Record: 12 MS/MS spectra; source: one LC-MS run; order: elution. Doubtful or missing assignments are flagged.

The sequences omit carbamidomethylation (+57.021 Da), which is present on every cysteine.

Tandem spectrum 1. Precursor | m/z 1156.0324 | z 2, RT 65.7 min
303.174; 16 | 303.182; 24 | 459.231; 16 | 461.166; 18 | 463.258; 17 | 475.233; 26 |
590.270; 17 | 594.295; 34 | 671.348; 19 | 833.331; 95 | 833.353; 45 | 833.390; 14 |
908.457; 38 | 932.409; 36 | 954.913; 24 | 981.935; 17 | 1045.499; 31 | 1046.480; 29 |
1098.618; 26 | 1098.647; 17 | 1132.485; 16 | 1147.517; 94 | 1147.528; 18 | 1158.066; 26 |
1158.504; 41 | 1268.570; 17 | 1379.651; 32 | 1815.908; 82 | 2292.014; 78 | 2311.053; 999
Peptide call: SYVLMDGESGQVLVENN(+0.98)GDQR
Conf.: favoured, 80%
Other possibilities: SYVLMDGESGQVLVEN(+0.98)NGDQR [outside chance, 10%]
Too few site-determining ions to place the modification firmly.
Matched peaks (top candidate):
2311.05 → precursor+
833.33 → y7+
1147.52 → precursor-NH3++
932.41 → y8+
594.30 → b5+
1379.65 → b13+
1045.50 → y9+
475.23 → y4+
463.26 → b4+
303.17 → y2+

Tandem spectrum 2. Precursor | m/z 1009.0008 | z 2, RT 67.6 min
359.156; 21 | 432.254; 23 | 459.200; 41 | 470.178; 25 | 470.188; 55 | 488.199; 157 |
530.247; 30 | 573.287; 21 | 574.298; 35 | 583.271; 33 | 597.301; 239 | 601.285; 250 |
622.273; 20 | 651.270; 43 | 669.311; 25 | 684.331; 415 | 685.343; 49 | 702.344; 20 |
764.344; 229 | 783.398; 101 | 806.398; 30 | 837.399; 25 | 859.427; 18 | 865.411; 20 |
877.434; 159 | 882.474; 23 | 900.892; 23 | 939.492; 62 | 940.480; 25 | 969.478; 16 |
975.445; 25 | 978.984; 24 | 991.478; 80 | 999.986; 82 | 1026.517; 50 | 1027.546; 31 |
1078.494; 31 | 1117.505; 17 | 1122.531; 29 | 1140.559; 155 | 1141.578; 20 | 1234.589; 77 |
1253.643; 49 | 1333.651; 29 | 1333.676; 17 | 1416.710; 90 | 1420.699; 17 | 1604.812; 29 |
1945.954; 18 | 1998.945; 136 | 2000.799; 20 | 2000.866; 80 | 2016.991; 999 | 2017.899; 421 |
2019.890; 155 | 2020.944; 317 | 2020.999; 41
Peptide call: AATDEIYINSGVVSPD(-18.01)EVR
Conf.: uncertain, 55%
Other possibilities: AATDEIYINSGVVSPDE(-18.01)VR [outside chance, 30%]
Too few site-determining ions to place the modification firmly.
Matched peaks (top candidate):
2016.99 → precursor+
684.33 → y6+
601.29 → b6+
597.30 → y5+
764.34 → b7+
877.43 → b8+
488.20 → b5+
1140.56 → y11+
783.40 → y7+
1416.71 → y13+
999.99 → precursor-H2O++
991.48 → b9+
1234.59 → b12+
939.49 → y9+
470.19 → b5-H2O+
1026.52 → y10+
1253.64 → y12+
583.27 → b6-H2O+
1078.49 → b10+
1333.65 → b13+
882.47 → y8+
359.16 → b4+
573.29 → a6+
859.43 → b8-H2O+
1945.95 → y18+
1420.70 → b14+
1117.51 → b11-H2O+

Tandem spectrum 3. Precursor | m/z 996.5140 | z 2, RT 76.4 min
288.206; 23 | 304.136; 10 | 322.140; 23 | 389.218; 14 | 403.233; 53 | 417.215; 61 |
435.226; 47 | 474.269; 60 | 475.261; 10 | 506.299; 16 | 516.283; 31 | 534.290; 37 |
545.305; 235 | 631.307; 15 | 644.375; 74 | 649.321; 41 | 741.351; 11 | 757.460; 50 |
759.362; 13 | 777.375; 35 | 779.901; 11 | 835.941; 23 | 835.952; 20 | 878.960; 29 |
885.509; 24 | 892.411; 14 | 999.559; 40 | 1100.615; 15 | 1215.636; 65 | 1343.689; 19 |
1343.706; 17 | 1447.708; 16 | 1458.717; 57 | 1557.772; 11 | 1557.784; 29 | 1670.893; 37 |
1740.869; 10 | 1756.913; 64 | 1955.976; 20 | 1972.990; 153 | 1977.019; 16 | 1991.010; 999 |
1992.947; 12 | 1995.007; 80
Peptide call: SFSIVDQN(+0.98)TNQLVAADLR
Conf.: secure, 99%
Matched peaks:
545.31 → y5+
644.38 → y6+
1215.64 → y11+
417.22 → b4-H2O+
474.27 → y4+
1458.72 → y13+
403.23 → y3+
757.46 → y7+
435.23 → b4+
649.32 → b6+
999.56 → y9+
534.29 → b5+
1670.89 → y15+
777.38 → b7+
516.28 → b5-H2O+
1557.78 → y14+
885.51 → y8+
835.94 → y15++
322.14 → b3+
288.21 → y2+
1343.69 → y12+
506.30 → a5+
1447.71 → b13+
1100.62 → y10+
631.31 → b6-H2O+
892.41 → b8+
759.36 → b7-H2O+
1740.87 → y16-NH3+

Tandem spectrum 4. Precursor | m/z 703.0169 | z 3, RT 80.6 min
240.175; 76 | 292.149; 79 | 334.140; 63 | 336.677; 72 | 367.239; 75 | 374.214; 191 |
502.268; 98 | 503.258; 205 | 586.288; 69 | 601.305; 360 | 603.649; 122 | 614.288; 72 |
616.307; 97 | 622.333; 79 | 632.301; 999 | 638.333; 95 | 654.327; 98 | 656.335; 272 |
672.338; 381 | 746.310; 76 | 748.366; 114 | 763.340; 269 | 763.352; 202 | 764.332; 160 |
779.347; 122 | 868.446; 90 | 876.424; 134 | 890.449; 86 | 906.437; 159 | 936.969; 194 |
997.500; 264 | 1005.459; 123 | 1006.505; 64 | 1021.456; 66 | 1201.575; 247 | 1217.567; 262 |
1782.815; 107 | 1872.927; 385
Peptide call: AYPGLVMSAPIELMEEAQR via the M+2 peak
Conf.: probable, 90%
Matched peaks:
632.30 → y5+
763.34 → y6+
503.26 → y4+
374.21 → y3+
876.42 → y7+
1005.46 → y8+
502.27 → b5+
890.45 → b9+
746.31 → y6-NH3+
614.29 → y5-H2O+

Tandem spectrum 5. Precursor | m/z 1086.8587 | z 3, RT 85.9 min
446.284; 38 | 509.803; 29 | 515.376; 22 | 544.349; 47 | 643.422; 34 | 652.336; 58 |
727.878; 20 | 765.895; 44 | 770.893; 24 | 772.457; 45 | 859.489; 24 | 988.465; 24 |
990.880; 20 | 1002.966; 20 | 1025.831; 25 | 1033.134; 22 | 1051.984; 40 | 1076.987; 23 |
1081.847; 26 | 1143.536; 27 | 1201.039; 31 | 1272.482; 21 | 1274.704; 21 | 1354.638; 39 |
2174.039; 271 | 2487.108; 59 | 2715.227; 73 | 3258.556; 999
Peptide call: IALFVVESD(-18.01)DPDYYEKPFNPDGITPGSYK
Conf.: outside chance, 10%
Other possibilities: IALFVVESDD(-18.01)PDYYEKPFNPDGITPGSYK [outside chance, 10%]; IALFVVESDDPD(-18.01)YYEKPFNPDGITPGSYK [outside chance, 10%]
Too few site-determining ions to place the modification firmly.
Matched peaks (top candidate):
3258.56 → precursor+
2715.23 → y24+
2487.11 → y22+
652.34 → y6+
544.35 → b5+
772.46 → b7+
1354.64 → b24++
643.42 → b6+
1143.54 → y20-NH3++
859.49 → b8+
988.47 → y17++

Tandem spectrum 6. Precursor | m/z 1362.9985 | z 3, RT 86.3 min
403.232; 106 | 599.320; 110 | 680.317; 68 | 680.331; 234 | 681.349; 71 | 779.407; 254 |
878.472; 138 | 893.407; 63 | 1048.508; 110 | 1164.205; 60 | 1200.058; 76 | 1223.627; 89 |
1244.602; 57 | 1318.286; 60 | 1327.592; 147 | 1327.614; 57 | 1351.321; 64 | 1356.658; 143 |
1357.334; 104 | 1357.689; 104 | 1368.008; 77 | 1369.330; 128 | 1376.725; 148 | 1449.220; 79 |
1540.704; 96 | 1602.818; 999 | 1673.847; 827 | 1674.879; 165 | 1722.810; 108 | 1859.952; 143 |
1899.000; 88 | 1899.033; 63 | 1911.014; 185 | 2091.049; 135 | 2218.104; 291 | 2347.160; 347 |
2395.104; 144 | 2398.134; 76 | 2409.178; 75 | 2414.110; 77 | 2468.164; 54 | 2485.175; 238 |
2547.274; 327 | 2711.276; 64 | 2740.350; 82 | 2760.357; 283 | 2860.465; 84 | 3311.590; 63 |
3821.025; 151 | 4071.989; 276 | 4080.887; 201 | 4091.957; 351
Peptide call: WTTPIMYDGYVNVTVQQGSSSVAPEAIQN(+0.98)AVVNYAQGK
Conf.: favoured, 70%
Other possibilities: WTTPIMYDGYVNVTVQQGSSSVAPEAIQ(+0.98)NAVVNYAQGK [outside chance, 20%]
Too few site-determining ions to place the modification firmly.
Matched peaks (top candidate):
1602.82 → y15+
1673.85 → y16+
2347.16 → y23+
2547.27 → y25+
2760.36 → y27+
779.41 → y7+
2485.18 → b23+
680.33 → y6+
1376.73 → y13+
1859.95 → y18+
878.47 → y8+
2091.05 → y21+
599.32 → b5+
1722.81 → b15-H2O+
403.23 → y4+
1357.33 → precursor-NH3+++
1540.70 → b13+
1223.63 → y24++
2414.11 → b22+
2711.28 → b25+
893.41 → b7+
1327.61 → b11+
2468.16 → b23-NH3+

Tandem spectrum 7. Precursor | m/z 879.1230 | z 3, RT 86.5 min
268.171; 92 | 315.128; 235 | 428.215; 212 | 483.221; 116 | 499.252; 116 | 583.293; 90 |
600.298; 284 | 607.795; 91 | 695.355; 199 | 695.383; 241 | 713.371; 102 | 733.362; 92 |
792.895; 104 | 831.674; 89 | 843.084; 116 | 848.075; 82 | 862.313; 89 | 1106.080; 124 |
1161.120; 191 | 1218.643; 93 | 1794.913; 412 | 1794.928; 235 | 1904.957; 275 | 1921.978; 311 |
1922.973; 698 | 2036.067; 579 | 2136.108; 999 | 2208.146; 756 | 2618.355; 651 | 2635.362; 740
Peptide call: AENIATIQPLITW(+15.99)VDTEHNAVQR
Conf.: outside chance, 25%
Other possibilities: AENIATIQPLITWVDTEH(+15.99)NAVQR [outside chance, 10%]
Too few site-determining ions to place the modification firmly.
Matched peaks (top candidate):
2208.15 → y19+
2635.36 → precursor+
1922.97 → y16+
2036.07 → y17+
1794.91 → y15+
600.30 → b6+
1904.96 → y16-H2O+
695.38 → b7-H2O+
315.13 → b3+
428.22 → b4+
1161.12 → y20++
499.25 → b5+
792.90 → y13++

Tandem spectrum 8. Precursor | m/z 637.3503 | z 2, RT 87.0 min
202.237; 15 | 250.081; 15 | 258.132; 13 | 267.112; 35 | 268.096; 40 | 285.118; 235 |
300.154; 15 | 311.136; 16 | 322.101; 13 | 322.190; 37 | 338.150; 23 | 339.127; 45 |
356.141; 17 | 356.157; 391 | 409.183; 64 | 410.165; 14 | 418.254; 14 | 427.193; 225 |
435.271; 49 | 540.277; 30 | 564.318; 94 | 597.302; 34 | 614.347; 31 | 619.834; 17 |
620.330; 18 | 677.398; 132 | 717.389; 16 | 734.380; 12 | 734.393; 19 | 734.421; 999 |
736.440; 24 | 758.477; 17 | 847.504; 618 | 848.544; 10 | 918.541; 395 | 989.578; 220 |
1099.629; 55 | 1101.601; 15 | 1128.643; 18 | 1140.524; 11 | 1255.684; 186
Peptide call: (+27.99)-QQAAIGLEIFR
Conf.: probable, 85%
Matched peaks:
734.42 → y6+
847.50 → y7+
918.54 → y8+
356.16 → b3+
285.12 → b2+
427.19 → b4+
989.58 → y9+
677.40 → y5+
564.32 → y4+
409.18 → b4-H2O+
1099.63 → y10-H2O+
435.27 → y3+
339.13 → b3-NH3+
268.10 → b2-NH3+
322.19 → y2+
267.11 → b2-H2O+
597.30 → b6+
540.28 → b5+
338.15 → b3-H2O+
717.39 → y6-NH3+
300.15 → internal GLE
410.17 → b4-NH3+

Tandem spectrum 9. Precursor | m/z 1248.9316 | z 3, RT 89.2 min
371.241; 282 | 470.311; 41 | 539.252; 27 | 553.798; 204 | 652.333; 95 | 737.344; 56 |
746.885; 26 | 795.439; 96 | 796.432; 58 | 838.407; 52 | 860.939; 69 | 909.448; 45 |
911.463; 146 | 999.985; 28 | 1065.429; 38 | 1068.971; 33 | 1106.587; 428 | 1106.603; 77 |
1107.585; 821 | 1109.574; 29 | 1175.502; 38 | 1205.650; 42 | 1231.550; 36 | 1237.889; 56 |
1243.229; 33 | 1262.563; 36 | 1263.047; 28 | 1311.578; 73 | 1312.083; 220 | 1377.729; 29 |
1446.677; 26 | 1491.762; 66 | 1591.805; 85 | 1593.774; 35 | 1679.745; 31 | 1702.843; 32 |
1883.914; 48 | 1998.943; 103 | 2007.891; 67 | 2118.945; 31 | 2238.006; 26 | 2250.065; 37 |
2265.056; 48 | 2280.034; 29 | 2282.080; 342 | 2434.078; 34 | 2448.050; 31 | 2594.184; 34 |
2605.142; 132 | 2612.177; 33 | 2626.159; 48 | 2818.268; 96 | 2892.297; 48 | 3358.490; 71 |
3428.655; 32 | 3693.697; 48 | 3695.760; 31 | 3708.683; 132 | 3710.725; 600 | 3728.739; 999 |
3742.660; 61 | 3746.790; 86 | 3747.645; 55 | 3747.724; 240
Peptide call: QAVADALWAAHNGGTPWDYGATNNGVPVDGPN(+0.98)GVPVR
Conf.: favoured, 80%
Matched peaks:
1107.59 → y11+
2282.08 → y22+
371.24 → y3+
911.46 → y9+
1998.94 → y20+
652.33 → b7-NH3+
860.94 → y18++
2007.89 → b19-NH3+
1491.76 → y15+
796.43 → y8+
838.41 → b8-NH3+
1883.91 → y19+
2265.06 → y22-NH3+
909.45 → b9-NH3+
470.31 → y4+
2594.18 → y26-NH3+
3428.66 → y34-H2O+
1702.84 → y18-H2O+
1377.73 → y14+
999.99 → y20++
539.25 → b6-NH3+
1446.68 → b15-NH3+

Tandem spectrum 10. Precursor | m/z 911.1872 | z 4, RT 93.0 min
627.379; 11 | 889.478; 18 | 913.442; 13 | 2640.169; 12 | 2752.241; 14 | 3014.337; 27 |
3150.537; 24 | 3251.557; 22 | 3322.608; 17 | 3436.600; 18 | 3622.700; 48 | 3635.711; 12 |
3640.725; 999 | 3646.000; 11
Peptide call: GFNATGEHETISYHEELESIQEHIFDPLLER via the M+1 peak
Conf.: uncertain, 55%
Other possibilities: GFN(+0.98)ATGEHETISYHEELESIQEHIFDPLLER [outside chance, 5%]
Matched peaks (top candidate):
3640.73 → precursor+
3014.34 → b26+
3150.54 → y26+
3251.56 → y27+
3436.60 → y29+
889.48 → y7+
3322.61 → y28+
2752.24 → b24+
627.38 → y5+

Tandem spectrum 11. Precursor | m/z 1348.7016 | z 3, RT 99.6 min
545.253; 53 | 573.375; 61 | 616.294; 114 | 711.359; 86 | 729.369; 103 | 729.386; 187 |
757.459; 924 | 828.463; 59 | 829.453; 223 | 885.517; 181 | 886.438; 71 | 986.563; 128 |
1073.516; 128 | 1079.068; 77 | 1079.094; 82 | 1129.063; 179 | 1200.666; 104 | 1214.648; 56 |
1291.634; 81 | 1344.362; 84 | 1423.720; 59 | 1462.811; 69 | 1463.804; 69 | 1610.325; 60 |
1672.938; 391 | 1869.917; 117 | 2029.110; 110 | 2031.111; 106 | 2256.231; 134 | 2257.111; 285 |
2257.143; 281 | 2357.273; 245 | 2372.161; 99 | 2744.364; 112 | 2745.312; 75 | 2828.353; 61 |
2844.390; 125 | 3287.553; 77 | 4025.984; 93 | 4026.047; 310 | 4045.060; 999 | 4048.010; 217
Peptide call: SAVTEGALVTN(+0.98)GQANAMATVQQLDPIYVDVTQPSTALLR
Conf.: favoured, 65%
Other possibilities: SAVTEGALVTNGQAN(+0.98)AMATVQQLDPIYVDVTQPSTALLR [outside chance, 10%]
Too few site-determining ions to place the modification firmly.
Matched peaks (top candidate):
757.46 → y7+
1672.94 → y15+
2257.11 → b23+
2357.27 → y21+
729.39 → b8+
885.52 → y8+
2256.23 → y20+
986.56 → y9+
2844.39 → b28+
1869.92 → b20-H2O+
616.29 → b7+
2029.11 → y18+
1200.67 → y11+
2372.16 → b24+
711.36 → b8-H2O+
1079.09 → y19++
3287.55 → b32+
2745.31 → b27+
1462.81 → y13+
1463.80 → y13+ iso1
573.38 → y5+
828.46 → y15-NH3++
1214.65 → y22++
545.25 → b6+

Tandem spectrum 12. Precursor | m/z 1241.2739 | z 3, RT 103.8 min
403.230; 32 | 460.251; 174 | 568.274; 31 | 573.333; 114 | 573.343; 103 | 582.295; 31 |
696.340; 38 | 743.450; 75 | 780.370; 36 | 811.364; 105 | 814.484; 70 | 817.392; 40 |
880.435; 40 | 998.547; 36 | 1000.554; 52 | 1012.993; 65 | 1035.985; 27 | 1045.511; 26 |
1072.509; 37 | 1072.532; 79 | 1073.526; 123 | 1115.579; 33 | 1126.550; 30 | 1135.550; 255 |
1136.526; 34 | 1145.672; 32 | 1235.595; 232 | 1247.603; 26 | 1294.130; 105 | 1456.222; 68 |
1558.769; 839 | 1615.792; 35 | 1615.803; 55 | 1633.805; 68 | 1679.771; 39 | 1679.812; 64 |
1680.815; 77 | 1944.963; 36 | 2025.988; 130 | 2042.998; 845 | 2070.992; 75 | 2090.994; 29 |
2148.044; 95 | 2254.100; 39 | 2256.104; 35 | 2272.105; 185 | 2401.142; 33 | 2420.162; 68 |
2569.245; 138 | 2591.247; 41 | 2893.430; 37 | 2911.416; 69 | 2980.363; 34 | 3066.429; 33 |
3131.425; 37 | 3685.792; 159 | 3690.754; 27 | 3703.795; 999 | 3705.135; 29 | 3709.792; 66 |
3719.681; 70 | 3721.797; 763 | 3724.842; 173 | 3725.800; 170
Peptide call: TYGFLNDPNLPAFQTPPSQGW(+15.99)STADWAGIIGDIR
Conf.: outside chance, 35%
Matched peaks:
2043.00 → y19+
1558.77 → y14-H2O+
3721.80 → precursor+
1135.55 → b10+
1235.60 → precursor-NH3+++
2272.11 → y21+
460.25 → y4+
2569.25 → y24-H2O+
2025.99 → y19-NH3+
573.33 → y5+
811.36 → b7+
1294.13 → y24++
1072.53 → y20++
1680.82 → b15+ iso1
2070.99 → b19-H2O+
743.45 → y7+
814.48 → y8+
2911.42 → y27+
1456.22 → y27++
1633.81 → y15+
1012.99 → y19-H2O++
1679.81 → b15+
1000.55 → y9+
817.39 → y15++
2254.10 → y21-H2O+
696.34 → b6+
3131.43 → b29-H2O+
2893.43 → y27-H2O+
780.37 → y14-NH3++
1615.79 → y15-H2O+
2401.14 → y22-H2O+
1115.58 → y10+
403.23 → y3+
582.30 → b5+

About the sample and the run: Digest: trypsin. Instrument = timsTOF HT.